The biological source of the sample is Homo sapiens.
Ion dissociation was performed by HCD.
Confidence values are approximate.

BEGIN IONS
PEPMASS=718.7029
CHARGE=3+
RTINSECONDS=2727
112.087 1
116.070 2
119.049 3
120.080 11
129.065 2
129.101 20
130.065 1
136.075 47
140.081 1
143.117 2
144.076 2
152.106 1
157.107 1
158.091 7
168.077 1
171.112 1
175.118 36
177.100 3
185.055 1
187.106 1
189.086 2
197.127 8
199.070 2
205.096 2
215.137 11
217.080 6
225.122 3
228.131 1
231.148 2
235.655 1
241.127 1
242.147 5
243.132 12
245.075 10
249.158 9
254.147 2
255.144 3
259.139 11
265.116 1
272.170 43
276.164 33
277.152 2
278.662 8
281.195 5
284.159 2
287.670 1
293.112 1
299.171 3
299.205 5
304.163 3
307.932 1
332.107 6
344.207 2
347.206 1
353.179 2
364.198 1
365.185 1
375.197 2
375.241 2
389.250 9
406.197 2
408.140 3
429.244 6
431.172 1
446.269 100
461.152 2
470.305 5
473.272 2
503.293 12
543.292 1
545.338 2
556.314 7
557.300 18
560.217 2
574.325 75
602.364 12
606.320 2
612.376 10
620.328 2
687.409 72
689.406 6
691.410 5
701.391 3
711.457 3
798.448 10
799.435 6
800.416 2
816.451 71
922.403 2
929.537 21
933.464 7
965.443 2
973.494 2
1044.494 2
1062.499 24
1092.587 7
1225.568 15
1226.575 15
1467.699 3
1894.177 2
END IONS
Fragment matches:
- y4, 446.269
- y5, 574.325
- y6, 687.409
- y7, 816.451
- Imm-Y, 136.075
- y1, 175.118
- y2, 276.164
- b10, 1062.499
- y8, 929.537
- y5-NH3, 557.300
- b11 M+1, 1226.575
- b11, 1225.568
- internal LE, 243.132
- b5, 503.293
- b6, 602.364
- Imm-F, 120.080
- internal IT, 215.137
- y2-NH3, 259.139
- y7-H2O, 798.448
- internal ED, 245.075
- internal YL-CO, 249.158
- y3, 389.250
- internal IT-H2O, 197.127
- y5-H2O 2+, 278.662
- y5-H2O, 556.314
- b9, 933.464
- y9, 1092.587
- y1-NH3, 158.091
- y7-NH3, 799.435
- b7, 689.406
- internal SE, 217.080
- internal SED, 332.107
- y4-NH3, 429.244
- b3, 299.205
- internal IQ, 242.147
- b3-H2O, 281.195
- internal VGF, 304.163
- internal LE-H2O, 225.122
- b13, 1467.699
- internal IQG, 299.171
- internal GF-CO, 177.100
- internal DEY, 408.140
- b10-H2O, 1044.494
- internal YL, 277.152
- internal GF, 205.096
- b8-H2O, 800.416
- internal AV-CO, 143.117
- internal EYL, 406.197
- y6 2+, 344.207
- internal SE-H2O, 199.070
- internal SE-CO, 189.086
- internal VSED, 431.172
- y5 2+, 287.670
- y1-H2O, 157.107
- internal EY-CO, 265.116
- internal AVG, 228.131
- Imm-R-NH3, 112.087
- internal EY, 293.112
- internal VS, 187.106
- internal AV, 171.112
Plausible peptides:
#1 KAVGFVSEDEYLEIQGITR, 99%
Modifications: none
Calculated monoisotopic mass: 2153.1004 Da
Precursor error: -6.3 ppm
Share of listed intensity explained: 84%
Bonds covered: 14 of 18
Protein's organism: Homo sapiens
Measured neutral mass: 2153.087 Da